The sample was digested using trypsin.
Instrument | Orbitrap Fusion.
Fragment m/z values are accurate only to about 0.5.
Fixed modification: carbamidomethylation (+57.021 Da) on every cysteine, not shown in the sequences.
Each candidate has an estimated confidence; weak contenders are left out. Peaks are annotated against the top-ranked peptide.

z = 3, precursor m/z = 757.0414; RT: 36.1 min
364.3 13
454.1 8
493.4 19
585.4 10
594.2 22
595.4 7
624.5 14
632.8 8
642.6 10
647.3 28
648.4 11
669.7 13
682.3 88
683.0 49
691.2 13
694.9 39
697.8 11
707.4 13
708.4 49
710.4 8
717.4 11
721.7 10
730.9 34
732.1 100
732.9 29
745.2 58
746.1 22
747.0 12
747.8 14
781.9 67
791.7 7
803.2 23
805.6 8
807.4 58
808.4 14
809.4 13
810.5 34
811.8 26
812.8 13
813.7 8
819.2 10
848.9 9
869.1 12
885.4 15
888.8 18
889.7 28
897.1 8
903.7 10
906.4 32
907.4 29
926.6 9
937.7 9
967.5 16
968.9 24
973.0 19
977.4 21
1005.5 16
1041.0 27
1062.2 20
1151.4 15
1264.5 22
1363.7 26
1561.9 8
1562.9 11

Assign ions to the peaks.
364.3  y3 +GCK
594.2  y5 +TE
708.4  y6 +N
807.4  y7 +V
906.4  y8 +V
1005.5  y9 +V
811.8  y14++
647.3  b6
810.5  b7 +Y
1151.4  b10 +PED
1264.5  b11 +L
632.8  b11++
1363.7  b12 +V
732.1  b13++ +V
1561.9  b14 +V
781.9  b14++
888.8  b16++ +NT
1062.2  b19++ +EGC
967.5  y17-H2O++
1041.0  y18-H2O++
973.0  b18-H2O++
682.3  b12++ or y12++
595.4  y5 13C
648.4  b6 13C
808.4  y7 13C

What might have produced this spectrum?
1. VAFTDIYPEDLVVVNTEGCK - firm

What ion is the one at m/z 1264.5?
Peak at m/z 1264.5, assigned b11: the first 11 residues (VAFTDIYPEDL), charge 1+.